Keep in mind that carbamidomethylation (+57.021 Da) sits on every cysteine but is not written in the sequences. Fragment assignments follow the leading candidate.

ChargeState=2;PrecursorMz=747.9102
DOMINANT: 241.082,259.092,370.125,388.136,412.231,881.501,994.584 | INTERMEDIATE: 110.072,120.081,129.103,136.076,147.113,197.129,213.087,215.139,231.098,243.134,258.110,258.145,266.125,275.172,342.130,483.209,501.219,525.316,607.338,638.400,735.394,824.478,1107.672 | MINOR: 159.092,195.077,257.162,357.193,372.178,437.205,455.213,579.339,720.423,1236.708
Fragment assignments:
- y1 +K, 147.113
- y2 +Q, 275.172
- y3 +H, 412.231
- y4 +I, 525.316
- y5 +L, 638.400
- y6 +W, 824.478
- y7 +G, 881.501
- y8 +L, 994.584
- y9 +L, 1107.672
- y10 +E, 1236.708
- b2 +EE, 259.092
- b3 +E, 388.136
- b4 +L, 501.219
- y1-H2O, 129.103
- y2-H2O, 257.162
- y2-NH3, 258.145
- b2-H2O, 241.082
- b3-H2O, 370.125
- b4-H2O, 483.209
- a2, 231.098
- internal EL-CO, 215.139
- internal EL, 243.134
- internal HQ, 266.125
- internal LGW, 357.193
- internal EEL, 372.178
- H immonium, 110.072
- W immonium, 159.092
Candidate: EEELLGWLIHQK 99%
Modified residues: none
Molecular formula: C69H107N17O20
Precursor error: +12.0 ppm
Explained intensity: 83%
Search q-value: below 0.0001
Precursor neutral mass: 1493.806 Da
Residues whose order the peaks leave open: none

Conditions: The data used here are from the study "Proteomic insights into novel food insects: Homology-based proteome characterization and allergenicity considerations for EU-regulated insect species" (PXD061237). Recorded for this sample: material: dried whole insect powder. Protein digestion was performed with trypsin. Recorded on Q Exactive HF.